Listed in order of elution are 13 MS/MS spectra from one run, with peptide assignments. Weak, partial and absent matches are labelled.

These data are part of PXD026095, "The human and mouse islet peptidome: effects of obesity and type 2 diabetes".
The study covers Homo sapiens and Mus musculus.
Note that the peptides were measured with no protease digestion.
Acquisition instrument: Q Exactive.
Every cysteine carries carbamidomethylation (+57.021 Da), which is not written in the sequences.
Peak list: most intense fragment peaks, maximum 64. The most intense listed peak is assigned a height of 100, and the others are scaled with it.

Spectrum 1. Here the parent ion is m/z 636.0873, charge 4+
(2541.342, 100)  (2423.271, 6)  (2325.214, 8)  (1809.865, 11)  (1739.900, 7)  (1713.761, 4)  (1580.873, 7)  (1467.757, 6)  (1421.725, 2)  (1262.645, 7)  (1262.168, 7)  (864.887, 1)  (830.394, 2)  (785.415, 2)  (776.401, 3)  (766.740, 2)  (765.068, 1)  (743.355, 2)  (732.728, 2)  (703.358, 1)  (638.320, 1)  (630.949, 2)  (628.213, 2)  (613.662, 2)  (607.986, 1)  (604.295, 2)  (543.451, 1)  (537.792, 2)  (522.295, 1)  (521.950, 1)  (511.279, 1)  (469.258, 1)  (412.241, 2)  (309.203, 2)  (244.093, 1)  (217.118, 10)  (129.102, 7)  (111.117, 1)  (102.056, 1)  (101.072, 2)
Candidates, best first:
* PKRKSPENTEGKDGSKVTKQEPT [probable]
Precursor mass error: +0.3 ppm
Protein: High mobility group nucleosome-binding domain-containing protein 3 (HMGN3, Q15651)
Measured neutral mass: 2540.320 Da
Residues the ladder does not order: P1-E7, T9-D13, G14-K16, T18-Q20, P22-T23
Ions assigned:
217.118 y2
703.358 y6
537.792 y10++
412.241 b7++
469.258 b8++
1467.757 b13
1739.900 b16
613.662 b17+++
732.728 b20+++
2325.214 b21
102.056 y1-H2O
511.279 b9-NH3++
101.072 immonium Q

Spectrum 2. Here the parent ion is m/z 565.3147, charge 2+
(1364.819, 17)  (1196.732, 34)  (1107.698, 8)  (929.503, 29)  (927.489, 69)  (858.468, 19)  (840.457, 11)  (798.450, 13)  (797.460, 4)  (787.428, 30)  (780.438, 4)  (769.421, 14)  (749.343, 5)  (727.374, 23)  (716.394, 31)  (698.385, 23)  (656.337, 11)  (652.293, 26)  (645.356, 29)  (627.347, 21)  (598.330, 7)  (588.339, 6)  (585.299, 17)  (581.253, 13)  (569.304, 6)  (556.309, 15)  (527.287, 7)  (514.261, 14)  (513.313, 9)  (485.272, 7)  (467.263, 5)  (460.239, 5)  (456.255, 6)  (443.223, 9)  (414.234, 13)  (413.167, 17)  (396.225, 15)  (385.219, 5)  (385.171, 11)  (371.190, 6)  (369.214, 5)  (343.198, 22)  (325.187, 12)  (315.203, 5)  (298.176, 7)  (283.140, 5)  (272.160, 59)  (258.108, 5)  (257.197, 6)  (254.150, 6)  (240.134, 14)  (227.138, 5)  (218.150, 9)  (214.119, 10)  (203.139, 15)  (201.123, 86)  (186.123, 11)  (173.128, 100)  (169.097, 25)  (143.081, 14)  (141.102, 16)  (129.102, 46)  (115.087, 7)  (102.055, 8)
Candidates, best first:
* SLAAAAGKQELA [confident]
Precursor mass error: +0.8 ppm
Protein: Somatostatin (SST, P61278)
Measured neutral mass: 1128.615 Da
Residues the ladder does not order: S1-L2, L11-A12
Ions assigned:
203.139 y2
460.239 y4
588.339 y5
645.356 y6
716.394 y7
787.428 y8
858.468 y9
929.503 y10
201.123 b2
272.160 b3
343.198 b4
414.234 b5
485.272 b6
798.450 b9
927.489 b10
627.347 y6-H2O
698.385 y7-H2O
769.421 y8-H2O
840.457 y9-H2O
456.255 y10-H2O++
254.150 b3-H2O
325.187 b4-H2O
396.225 b5-H2O
467.263 b6-H2O
780.438 b9-H2O
173.128 a2
315.203 a4
556.309 precursor-H2O++
115.087 int(AA-CO)
143.081 int(AA)
186.123 int(GK)
214.119 int(AAA)
258.108 int(QE)
371.190 int(QEL)
385.219 int(AGKQ)
443.223 int(GKQE)
102.055 immonium E

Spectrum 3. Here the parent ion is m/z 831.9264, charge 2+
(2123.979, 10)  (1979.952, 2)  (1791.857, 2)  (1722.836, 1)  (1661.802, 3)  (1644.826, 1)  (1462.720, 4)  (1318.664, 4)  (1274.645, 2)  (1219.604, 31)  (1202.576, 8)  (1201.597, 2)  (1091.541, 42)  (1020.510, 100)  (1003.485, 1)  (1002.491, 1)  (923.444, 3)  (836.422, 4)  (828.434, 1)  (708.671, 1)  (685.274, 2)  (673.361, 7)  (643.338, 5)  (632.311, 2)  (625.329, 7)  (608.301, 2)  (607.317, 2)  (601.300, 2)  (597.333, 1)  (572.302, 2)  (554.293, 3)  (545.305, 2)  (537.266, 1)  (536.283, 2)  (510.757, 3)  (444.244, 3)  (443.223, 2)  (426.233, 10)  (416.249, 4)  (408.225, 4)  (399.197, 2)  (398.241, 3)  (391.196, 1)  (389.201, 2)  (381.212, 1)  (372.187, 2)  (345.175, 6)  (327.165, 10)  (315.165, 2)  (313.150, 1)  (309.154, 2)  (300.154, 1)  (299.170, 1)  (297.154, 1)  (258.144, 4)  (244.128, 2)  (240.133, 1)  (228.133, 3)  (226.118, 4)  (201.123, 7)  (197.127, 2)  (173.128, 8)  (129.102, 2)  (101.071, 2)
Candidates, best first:
* SLGSVQAPSYGARPVSS [confident]
Precursor mass error: +0.6 ppm
Protein: Keratin, type I cytoskeletal 18 (KRT18, P05783)
Measured neutral mass: 1661.838 Da
Residues the ladder does not order: S1-L2, P8-S9, G11-A12, P14-S17
Ions assigned:
389.201 y4
545.305 y5
673.361 y7
836.422 y8
1020.510 y10
510.757 y10++
1091.541 y11
1219.604 y12
1318.664 y13
1462.720 y15
201.123 b2
258.144 b3
345.175 b4
444.244 b5
572.302 b6
643.338 b7
1274.645 b13
1002.491 y10-H2O
1003.485 y10-NH3
537.266 y11-H2O++
1201.597 y12-H2O
1202.576 y12-NH3
601.300 y12-H2O++
240.133 b3-H2O
327.165 b4-H2O
426.233 b5-H2O
554.293 b6-H2O
625.329 b7-H2O
173.128 a2
416.249 a5
197.127 int(PV)
226.118 int(GSV-H2O)
228.133 int(VQ)
244.128 int(GSV)
297.154 int(QAP)
299.170 int(VQA)
315.165 int(SVQ)
372.187 int(GSVQ)
632.311 int(PSYGAR)
101.071 immonium Q

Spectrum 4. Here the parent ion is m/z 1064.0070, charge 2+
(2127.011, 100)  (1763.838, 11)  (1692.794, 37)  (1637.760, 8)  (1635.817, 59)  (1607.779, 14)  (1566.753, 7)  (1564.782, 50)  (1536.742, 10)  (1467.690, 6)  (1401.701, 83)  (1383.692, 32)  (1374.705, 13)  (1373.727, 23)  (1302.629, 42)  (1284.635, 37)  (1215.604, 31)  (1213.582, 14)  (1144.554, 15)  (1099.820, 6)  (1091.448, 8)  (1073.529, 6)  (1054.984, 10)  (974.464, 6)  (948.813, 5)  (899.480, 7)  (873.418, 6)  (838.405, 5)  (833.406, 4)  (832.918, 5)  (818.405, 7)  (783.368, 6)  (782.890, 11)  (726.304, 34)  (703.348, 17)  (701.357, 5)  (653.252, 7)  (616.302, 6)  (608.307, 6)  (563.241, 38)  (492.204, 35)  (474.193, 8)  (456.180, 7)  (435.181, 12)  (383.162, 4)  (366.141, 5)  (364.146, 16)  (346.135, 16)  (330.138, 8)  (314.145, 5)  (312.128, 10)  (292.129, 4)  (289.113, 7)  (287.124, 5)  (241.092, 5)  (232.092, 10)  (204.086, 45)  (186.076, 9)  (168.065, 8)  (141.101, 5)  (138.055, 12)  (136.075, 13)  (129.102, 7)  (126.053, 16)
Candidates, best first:
* APSYGARPVSSAASVYAGAGGSGS [probable]
Precursor mass error: -1.6 ppm
Protein: Keratin, type I cytoskeletal 18 (KRT18, P05783)
Measured neutral mass: 2125.999 Da
Residues the ladder does not order: A1-R7, P8-V9, G20-S24
Ions assigned:
364.146 y5
435.181 y6
492.204 y7
563.241 y8
726.304 y9
703.348 b7
899.480 b9
1073.529 b11
1144.554 b12
1215.604 b13
608.307 b13++
1302.629 b14
1401.701 b15
701.357 b15++
1564.782 b16
782.890 b16++
1635.817 b17
818.405 b17++
1763.838 b19
232.092 y3-H2O
289.113 y4-H2O
346.135 y5-H2O
474.193 y7-H2O
783.368 b8-NH3
1284.635 b14-H2O
1383.692 b15-H2O
838.405 b18-NH3++
873.418 b19-H2O++
974.464 b22-NH3++
141.101 a2
1054.984 precursor-H2O++
2127.011 precursor
292.129 int(YGA)
136.075 immonium Y

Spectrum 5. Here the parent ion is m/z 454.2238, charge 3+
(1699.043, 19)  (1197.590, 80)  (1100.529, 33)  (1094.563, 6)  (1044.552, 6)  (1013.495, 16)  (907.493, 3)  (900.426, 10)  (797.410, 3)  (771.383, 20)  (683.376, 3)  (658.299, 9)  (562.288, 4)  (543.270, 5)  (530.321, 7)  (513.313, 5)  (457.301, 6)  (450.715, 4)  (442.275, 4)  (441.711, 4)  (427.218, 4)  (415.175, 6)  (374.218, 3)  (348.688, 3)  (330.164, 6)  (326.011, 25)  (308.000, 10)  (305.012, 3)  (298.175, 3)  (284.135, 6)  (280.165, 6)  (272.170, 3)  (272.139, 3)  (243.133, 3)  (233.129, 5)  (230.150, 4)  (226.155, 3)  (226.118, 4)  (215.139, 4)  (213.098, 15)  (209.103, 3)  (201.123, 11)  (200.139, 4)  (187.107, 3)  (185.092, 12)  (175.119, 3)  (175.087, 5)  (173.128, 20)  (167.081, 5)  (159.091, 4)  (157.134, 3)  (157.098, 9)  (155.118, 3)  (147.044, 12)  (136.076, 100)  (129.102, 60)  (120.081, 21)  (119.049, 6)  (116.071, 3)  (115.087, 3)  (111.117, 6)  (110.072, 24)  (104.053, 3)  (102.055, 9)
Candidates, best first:
* YPSLELDKMAHG [confident]
Precursor mass error: +0.2 ppm
Protein: Secretogranin-1 (CHGB, P05060)
Measured neutral mass: 1359.650 Da
Residues the ladder does not order: S3-L4, H11-G12
Ions assigned:
213.098 y2
284.135 y3
415.175 y4
543.270 y5
272.139 y5++
658.299 y6
771.383 y7
900.426 y8
450.715 y8++
1100.529 y10
1197.590 y11
441.711 y8-H2O++
233.129 a2
157.098 int(PS-CO)
167.081 int(PS-H2O)
173.128 int(SL-CO)
185.092 int(PS)
201.123 int(SL)
209.103 int(AH)
215.139 int(LE-CO)
243.133 int(LE)
280.165 int(PSL-H2O)
298.175 int(PSL)
330.164 int(SLE)
427.218 int(PSLE)
102.055 immonium E
104.053 immonium M
110.072 immonium H
136.076 immonium Y

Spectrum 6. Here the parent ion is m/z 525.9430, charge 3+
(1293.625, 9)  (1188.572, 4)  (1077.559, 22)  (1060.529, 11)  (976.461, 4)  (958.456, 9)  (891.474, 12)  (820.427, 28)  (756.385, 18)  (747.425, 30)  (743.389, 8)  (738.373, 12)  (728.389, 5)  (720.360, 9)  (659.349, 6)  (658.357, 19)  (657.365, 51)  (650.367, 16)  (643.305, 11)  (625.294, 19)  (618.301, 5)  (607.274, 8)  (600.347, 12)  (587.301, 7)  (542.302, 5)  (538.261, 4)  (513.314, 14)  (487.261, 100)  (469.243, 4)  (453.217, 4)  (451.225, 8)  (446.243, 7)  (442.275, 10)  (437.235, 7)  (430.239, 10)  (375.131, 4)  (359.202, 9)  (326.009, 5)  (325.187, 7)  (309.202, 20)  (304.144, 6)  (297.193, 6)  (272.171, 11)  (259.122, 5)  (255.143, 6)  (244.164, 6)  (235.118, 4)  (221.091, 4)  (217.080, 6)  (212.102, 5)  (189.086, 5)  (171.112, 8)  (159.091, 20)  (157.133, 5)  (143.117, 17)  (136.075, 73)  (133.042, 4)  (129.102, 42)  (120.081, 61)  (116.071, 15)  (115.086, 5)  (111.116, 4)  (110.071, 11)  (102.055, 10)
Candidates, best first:
* PGGLGSSSLYGLGASRP [confident]
Precursor mass error: +1.2 ppm
Protein: Keratin, type II cytoskeletal 7 (KRT7, P08729)
Measured neutral mass: 1574.807 Da
Residues the ladder does not order: P1-G3, G5-S6
Ions assigned:
116.071 y1
272.171 y2
359.202 y3
430.239 y4
487.261 y5
600.347 y6
657.365 y7
820.427 y8
212.102 b3
325.187 b4
469.243 b6
643.305 b8
756.385 b9
976.461 b11
255.143 y2-NH3
451.225 b6-H2O
538.261 b7-H2O
625.294 b8-H2O
738.373 b9-H2O
958.456 b11-H2O
297.193 a4
728.389 a9
143.117 int(GL-CO)
171.112 int(GL)
221.091 int(YG)
136.075 immonium Y

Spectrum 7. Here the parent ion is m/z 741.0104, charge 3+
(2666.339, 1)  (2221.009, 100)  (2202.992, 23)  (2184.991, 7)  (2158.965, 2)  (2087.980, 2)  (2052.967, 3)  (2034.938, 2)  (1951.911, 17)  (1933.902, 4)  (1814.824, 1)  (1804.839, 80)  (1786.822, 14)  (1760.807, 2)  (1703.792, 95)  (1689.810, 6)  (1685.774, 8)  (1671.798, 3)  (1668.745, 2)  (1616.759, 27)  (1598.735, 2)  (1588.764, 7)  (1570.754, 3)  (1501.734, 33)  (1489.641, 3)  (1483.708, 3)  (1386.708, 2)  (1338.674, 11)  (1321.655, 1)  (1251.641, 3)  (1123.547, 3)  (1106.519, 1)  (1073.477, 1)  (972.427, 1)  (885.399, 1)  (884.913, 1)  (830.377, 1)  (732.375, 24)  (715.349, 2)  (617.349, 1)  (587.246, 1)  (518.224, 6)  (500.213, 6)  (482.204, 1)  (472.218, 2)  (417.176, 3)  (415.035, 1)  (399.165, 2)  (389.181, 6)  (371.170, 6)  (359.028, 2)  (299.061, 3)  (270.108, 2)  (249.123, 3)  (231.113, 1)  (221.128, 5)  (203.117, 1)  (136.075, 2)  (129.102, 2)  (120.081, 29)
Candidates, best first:
* (pyro)-QGTFTSDYSKYLDSRRAQD [confident]
Precursor mass error: +0.5 ppm
Measured neutral mass: 2220.009 Da
Residues the ladder does not order: Q1-G2, Y11-D13, S14-Q18
Ions assigned:
732.375 y6
1123.547 y9
1251.641 y10
1338.674 y11
1501.734 y12
1616.759 y13
1703.792 y14
1804.839 y15
1951.911 y16
2052.967 y17
270.108 b3
417.176 b4
518.224 b5
1489.641 b13
2087.980 b18
472.218 y4-NH3
715.349 y6-NH3
830.377 y7-NH3
1106.519 y9-NH3
1321.655 y11-NH3
1685.774 y14-H2O
1786.822 y15-H2O
1933.902 y16-H2O
2034.938 y17-H2O
399.165 b4-H2O
500.213 b5-H2O
587.246 b6-H2O
389.181 a4
2221.009 precursor
221.128 int(TF-CO)
231.113 int(TF-H2O)
249.123 int(TF)
120.081 immonium F
136.075 immonium Y

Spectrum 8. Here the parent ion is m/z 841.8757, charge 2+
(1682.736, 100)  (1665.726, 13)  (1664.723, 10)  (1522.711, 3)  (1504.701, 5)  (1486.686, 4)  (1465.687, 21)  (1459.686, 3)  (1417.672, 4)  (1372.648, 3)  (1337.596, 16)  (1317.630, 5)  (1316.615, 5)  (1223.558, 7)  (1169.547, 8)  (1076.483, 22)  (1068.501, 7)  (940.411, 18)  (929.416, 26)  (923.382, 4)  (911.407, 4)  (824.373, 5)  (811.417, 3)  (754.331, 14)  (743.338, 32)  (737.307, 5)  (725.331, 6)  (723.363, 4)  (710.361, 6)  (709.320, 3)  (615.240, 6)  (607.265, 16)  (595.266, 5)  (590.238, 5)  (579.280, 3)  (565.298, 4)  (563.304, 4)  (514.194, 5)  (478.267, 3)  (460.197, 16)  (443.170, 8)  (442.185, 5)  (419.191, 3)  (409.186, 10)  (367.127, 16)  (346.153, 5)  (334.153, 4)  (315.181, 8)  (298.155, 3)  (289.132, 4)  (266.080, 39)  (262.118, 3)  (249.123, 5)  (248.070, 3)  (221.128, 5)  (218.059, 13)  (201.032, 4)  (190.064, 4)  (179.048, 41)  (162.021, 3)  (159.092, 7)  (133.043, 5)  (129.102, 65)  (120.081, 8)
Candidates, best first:
* GCKNFFWKTFTSC [confident]
Precursor mass error: -0.8 ppm
Measured neutral mass: 1681.737 Da
Residues the ladder does not order: G1-C2
Ions assigned:
179.048 y1
266.080 y2
367.127 y3
514.194 y4
615.240 y5
743.338 y6
929.416 y7
1076.483 y8
1223.558 y9
1337.596 y10
1465.687 y11
218.059 b2
346.153 b3
460.197 b4
607.265 b5
754.331 b6
940.411 b7
1068.501 b8
1169.547 b9
1316.615 b10
1417.672 b11
1504.701 b12
248.070 y2-H2O
725.331 y6-H2O
911.407 y7-H2O
442.185 b4-H2O
443.170 b4-NH3
590.238 b5-NH3
737.307 b6-NH3
923.382 b7-NH3
1486.686 b12-H2O
190.064 a2
1682.736 precursor
221.128 int(TF-CO)
249.123 int(TF)
262.118 int(NF)
289.132 int(CK)
315.181 int(WK)
334.153 int(FW)
409.186 int(NFF)
478.267 int(KTFT)
595.266 int(NFFW)
120.081 immonium F
133.043 immonium C(cam)
159.092 immonium W

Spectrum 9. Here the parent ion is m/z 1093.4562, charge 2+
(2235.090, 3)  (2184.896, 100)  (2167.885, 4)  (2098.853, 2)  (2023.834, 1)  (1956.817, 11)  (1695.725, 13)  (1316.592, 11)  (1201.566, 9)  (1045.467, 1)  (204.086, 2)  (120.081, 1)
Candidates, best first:
* (ac)-ADFDTYDDRAYSSFGGGRGS [probable]
Precursor mass error: -0.3 ppm
Measured neutral mass: 2184.898 Da
Residues the ladder does not order: A1-D4, T5-D7, A10-R18, G19-S20
Ions assigned:
1045.467 y11
1201.566 y12
1316.592 y13
1695.725 y16
2023.834 b18
120.081 immonium F

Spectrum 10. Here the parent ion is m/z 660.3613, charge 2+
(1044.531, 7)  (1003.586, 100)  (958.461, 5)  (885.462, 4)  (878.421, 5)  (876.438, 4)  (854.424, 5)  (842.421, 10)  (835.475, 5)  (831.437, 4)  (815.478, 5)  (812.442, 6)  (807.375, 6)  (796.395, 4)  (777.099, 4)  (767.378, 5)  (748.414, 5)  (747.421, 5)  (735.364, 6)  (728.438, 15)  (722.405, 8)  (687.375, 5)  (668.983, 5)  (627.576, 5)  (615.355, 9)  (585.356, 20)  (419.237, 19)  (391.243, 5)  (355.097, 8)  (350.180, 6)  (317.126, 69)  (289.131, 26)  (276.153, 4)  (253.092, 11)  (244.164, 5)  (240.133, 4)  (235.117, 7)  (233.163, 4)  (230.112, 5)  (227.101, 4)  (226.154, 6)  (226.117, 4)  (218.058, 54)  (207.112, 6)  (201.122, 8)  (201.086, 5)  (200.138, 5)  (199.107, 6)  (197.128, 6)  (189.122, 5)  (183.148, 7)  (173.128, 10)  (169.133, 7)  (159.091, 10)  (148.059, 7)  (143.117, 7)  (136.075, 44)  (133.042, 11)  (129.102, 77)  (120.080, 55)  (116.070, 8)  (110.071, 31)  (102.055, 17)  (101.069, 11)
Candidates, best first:
* CGVPAIHPVLSGL [confident]
Precursor mass error: +1.0 ppm
Measured neutral mass: 1318.708 Da
Residues the ladder does not order: C1-G2, P4-I6, P8-L10, G12-L13
Ions assigned:
189.122 y2
276.153 y3
585.356 y6
722.405 y7
1003.586 y10
218.058 b2
317.126 b3
735.364 b7
133.042 a1
289.131 a3
419.237 int(PAIH)
615.355 int(PAIHPV)
110.071 immonium H

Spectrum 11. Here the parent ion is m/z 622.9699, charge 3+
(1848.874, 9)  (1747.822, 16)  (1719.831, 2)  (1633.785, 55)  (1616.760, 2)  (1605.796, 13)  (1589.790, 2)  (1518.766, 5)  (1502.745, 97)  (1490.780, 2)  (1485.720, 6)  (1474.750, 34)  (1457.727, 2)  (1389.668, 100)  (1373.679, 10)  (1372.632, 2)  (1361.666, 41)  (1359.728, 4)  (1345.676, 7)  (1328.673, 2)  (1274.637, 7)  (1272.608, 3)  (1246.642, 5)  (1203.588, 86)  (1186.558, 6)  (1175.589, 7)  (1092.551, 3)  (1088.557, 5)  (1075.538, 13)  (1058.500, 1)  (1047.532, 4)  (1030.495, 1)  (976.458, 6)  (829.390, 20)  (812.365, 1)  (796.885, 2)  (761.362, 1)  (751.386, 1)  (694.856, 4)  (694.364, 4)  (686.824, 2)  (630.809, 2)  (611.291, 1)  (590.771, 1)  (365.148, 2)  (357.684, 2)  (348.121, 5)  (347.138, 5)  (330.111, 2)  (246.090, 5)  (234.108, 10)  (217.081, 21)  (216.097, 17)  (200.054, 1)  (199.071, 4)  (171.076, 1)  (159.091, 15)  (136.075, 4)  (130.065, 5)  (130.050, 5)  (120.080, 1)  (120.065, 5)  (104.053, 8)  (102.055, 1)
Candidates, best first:
* DSRRAQDFVQWLMNT [confident]
Precursor mass error: +1.9 ppm
Measured neutral mass: 1865.888 Da
Residues the ladder does not order: D1-Q6, V9-Q10
Ions assigned:
120.065 y1
234.108 y2
365.148 y3
357.684 b6++
829.390 b7
976.458 b8
1203.588 b10
1389.668 b11
1502.745 b12
1633.785 b13
1747.822 b14
102.055 y1-H2O
216.097 y2-H2O
217.081 y2-NH3
347.138 y3-H2O
348.121 y3-NH3
812.365 b7-NH3
1058.500 b9-NH3
1186.558 b10-NH3
1372.632 b11-NH3
686.824 b11-NH3++
1485.720 b12-NH3
1616.760 b13-NH3
1175.589 a10
1361.666 a11
1474.750 a12
1605.796 a13
1719.831 a14
246.090 int(MN)
104.053 immonium M
120.080 immonium F
159.091 immonium W

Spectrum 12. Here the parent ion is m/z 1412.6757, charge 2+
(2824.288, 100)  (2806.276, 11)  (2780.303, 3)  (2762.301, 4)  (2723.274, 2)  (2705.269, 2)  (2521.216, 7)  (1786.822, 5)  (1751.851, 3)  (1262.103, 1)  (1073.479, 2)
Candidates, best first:
* TSDYSKYLDSRRAQDFVQWLMNT [possible]
Measured neutral mass: 2823.337 Da
Ions assigned:
1751.851 y14
2521.216 y20
2723.274 y22
1073.479 b9
1786.822 b15
2705.269 b22

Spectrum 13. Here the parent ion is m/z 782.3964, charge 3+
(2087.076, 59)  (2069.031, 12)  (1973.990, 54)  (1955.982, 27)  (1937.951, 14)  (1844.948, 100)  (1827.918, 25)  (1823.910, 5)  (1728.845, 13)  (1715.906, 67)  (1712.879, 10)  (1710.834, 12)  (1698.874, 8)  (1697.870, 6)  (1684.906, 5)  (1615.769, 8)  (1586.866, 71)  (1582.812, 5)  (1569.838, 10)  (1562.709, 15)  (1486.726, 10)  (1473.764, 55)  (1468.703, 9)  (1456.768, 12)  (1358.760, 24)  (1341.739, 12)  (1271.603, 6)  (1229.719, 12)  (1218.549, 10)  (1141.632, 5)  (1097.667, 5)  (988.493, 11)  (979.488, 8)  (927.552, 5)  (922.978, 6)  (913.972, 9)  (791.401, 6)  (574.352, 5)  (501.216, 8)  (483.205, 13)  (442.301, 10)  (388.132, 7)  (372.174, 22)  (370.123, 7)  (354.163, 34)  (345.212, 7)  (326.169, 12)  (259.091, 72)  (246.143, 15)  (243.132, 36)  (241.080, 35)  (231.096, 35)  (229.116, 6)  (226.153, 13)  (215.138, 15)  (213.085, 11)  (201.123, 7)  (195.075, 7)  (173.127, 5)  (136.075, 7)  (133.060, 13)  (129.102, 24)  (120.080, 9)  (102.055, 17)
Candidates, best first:
* EELEEELDEAVERSLKSILN [confident]
Precursor mass error: +1.2 ppm
Protein: Neuroendocrine convertase 2 (PCSK2, P16519)
Measured neutral mass: 2344.167 Da
Residues the ladder does not order: L7-D8, A10-L15, K16-I18
Ions assigned:
133.060 y1
246.143 y2
574.352 y5
1229.719 y11
1358.760 y12
1586.866 y14
1715.906 y15
1844.948 y16
922.978 y16++
1973.990 y17
2087.076 y18
259.091 b2
372.174 b3
501.216 b4
229.116 y2-NH3
1341.739 y12-NH3
1456.768 y13-NH3
1569.838 y14-NH3
1698.874 y15-NH3
1827.918 y16-NH3
913.972 y16-H2O++
1955.982 y17-H2O
241.080 b2-H2O
354.163 b3-H2O
483.205 b4-H2O
102.055 a1
231.096 a2
173.127 int(SL-CO)
201.123 int(SL)
215.138 int(EL-CO)
243.132 int(EL)
370.123 int(EEE-H2O)
388.132 int(EEE)
442.301 int(LKSI)